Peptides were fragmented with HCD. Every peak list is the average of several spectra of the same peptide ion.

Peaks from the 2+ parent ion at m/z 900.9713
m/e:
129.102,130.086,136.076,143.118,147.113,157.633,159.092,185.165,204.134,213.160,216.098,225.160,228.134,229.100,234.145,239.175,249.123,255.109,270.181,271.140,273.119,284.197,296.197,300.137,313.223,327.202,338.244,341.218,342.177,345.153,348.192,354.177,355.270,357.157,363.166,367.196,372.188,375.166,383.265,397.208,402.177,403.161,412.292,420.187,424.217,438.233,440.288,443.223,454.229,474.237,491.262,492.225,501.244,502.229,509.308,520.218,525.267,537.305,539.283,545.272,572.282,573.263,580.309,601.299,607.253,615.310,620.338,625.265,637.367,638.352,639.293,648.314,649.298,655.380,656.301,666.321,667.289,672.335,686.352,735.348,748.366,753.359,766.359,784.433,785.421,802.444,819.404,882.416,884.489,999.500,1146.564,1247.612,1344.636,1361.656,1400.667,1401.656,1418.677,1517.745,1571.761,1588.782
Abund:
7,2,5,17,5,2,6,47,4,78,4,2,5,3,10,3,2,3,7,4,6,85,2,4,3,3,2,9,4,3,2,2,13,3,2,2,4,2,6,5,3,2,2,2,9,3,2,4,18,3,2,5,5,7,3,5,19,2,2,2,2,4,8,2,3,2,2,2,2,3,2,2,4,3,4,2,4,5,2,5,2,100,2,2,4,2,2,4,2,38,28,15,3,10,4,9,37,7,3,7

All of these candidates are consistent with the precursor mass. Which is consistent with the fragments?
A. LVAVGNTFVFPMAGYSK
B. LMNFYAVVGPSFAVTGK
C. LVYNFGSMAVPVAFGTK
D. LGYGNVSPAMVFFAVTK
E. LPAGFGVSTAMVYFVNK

Answer: A (LVAVGNTFVFPMAGYSK).

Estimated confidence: very strong
Fragment matches:
  129.102 y1-H2O
  130.086 y1-NH3
  136.076 Y immonium
  147.113 y1
  185.165 a2
  213.160 b2
  216.098 NT internal
  228.134 AVG internal
  229.100 PM internal
  234.145 y2
  249.123 TF internal
  255.109 GNT-H2O internal
  270.181 VAV internal
  271.140 VGN internal
  273.119 GNT internal
  284.197 b3
  300.137 PMA internal
  327.202 VAVG internal
  342.177 AVGN internal
  345.153 NTF-H2O internal
  348.192 TFV internal
  355.270 a4
  357.157 PMAG internal
  363.166 NTF internal
  372.188 VGNT internal
  383.265 b4
  397.208 y3
  412.292 a5
  420.187 GNTF internal
  440.288 b5
  454.229 y4
  491.262 FVFP internal
  520.218 PMAGY internal
  525.267 y5
  537.305 b6-NH3
  607.253 PMAGYS internal
  615.310 y11-H2O++
  637.367 b7-H2O
  638.352 b7-NH3
  655.380 b7
  656.301 y6
  735.348 y7-H2O
  753.359 y7
  784.433 b8-H2O
  785.421 b8-NH3
  802.444 b8
  882.416 y8-H2O
  884.489 b9-NH3
  999.500 y9
  1146.564 y10
  1247.612 y11
  1344.636 y12-NH3
  1361.656 y12
  1400.667 y13-H2O
  1401.656 y13-NH3
  1418.677 y13
  1517.745 y14
  1571.761 y15-NH3
  1588.782 y15